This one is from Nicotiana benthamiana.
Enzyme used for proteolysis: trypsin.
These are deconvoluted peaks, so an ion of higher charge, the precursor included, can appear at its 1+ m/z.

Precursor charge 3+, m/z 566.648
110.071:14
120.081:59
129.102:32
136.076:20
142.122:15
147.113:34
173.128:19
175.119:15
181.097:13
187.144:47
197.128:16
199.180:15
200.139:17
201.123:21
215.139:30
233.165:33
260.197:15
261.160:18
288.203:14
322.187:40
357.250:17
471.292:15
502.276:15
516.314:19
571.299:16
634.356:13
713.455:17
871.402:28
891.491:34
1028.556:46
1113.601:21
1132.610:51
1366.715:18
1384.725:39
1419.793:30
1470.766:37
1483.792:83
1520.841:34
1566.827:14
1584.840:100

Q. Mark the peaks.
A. 110.071: immonium H, 129.102: y1-H2O+, 147.113: y1+, 173.128: internal-TV-CO, 187.144: a2+, 197.128: b2-H2O+, 201.123: internal-TV, 215.139: b2+, 260.197: y2+, 891.491: y8+, 1028.556: y9+, 1366.715: y12-H2O+, 1384.725: y12+, 1419.793: y13-CH4SO+, 1483.792: y13+, 1520.841: y14-CH4SO+, 1566.827: y14-H2O+, 1584.840: y14+

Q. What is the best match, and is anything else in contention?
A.
1. ITVEQVHGLM(ox)SQVIK (almost certain)

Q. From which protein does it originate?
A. COP9 signalosome complex subunit 5b-like (LOC104234309, A0A1U7X1X5, Nicotiana sylvestris), residues 327 to 341 (shared; other genes: 2).